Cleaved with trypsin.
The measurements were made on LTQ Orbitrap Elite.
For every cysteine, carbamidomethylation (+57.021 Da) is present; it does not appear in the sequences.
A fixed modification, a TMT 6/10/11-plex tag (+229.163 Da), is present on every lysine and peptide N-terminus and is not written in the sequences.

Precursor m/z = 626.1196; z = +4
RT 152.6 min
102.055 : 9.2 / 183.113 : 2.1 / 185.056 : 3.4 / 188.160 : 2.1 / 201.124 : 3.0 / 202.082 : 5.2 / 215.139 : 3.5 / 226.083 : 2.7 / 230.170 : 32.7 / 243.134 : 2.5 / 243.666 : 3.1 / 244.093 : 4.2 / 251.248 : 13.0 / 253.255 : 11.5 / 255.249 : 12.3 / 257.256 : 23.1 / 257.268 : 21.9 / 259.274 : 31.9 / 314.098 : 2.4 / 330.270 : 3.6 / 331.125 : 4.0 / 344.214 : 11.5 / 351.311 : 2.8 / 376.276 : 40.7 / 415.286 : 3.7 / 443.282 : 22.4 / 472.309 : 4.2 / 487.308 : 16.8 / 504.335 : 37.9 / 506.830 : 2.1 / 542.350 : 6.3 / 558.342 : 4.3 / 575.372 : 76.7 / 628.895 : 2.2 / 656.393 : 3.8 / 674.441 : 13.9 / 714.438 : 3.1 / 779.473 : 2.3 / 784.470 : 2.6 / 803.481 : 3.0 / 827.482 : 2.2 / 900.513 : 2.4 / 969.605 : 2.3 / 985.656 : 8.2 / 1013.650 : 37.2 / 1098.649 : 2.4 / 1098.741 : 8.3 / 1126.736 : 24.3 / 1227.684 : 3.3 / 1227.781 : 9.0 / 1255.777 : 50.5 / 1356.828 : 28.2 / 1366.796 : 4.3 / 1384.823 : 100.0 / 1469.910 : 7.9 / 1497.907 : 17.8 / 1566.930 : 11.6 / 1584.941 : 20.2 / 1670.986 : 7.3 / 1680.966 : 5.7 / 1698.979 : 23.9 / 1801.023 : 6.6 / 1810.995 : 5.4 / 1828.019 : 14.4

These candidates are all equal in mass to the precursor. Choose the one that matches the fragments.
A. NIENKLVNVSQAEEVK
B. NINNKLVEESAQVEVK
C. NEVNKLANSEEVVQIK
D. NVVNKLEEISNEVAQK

D
Matches (b and y ions) = 2 for A, 2 for B, 2 for C and 17 for D.

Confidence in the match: 99%
Matched peaks:
m/z 102.055: Imm-E
m/z 183.113: int IS-H2O
m/z 201.124: int IS
m/z 202.082: int SN
m/z 215.139: int LE-CO
m/z 226.083: int NE-H2O
m/z 230.170: tag ion
m/z 243.134: int LE
m/z 244.093: int NE
m/z 331.125: int SNE
m/z 344.214: b1
m/z 376.276: y1
m/z 415.286: a2
m/z 443.282: b2
m/z 472.309: int NK
m/z 487.308: y2-NH3
m/z 504.335: y2
m/z 542.350: b3
m/z 558.342: y3-NH3
m/z 575.372: y3
m/z 656.393: b4
m/z 674.441: y4
m/z 714.438: int NKLE
m/z 803.481: y5
m/z 985.656: a5
m/z 1013.650: b5
m/z 1098.741: a6
m/z 1126.736: b6
m/z 1227.781: a7
m/z 1255.777: b7
m/z 1356.828: a8
m/z 1384.823: b8
m/z 1469.910: a9
m/z 1497.907: b9
m/z 1566.930: b10-H2O
m/z 1584.941: b10
m/z 1670.986: a11
m/z 1680.966: b11-H2O
m/z 1698.979: b11
m/z 1810.995: b12-NH3
m/z 1828.019: b12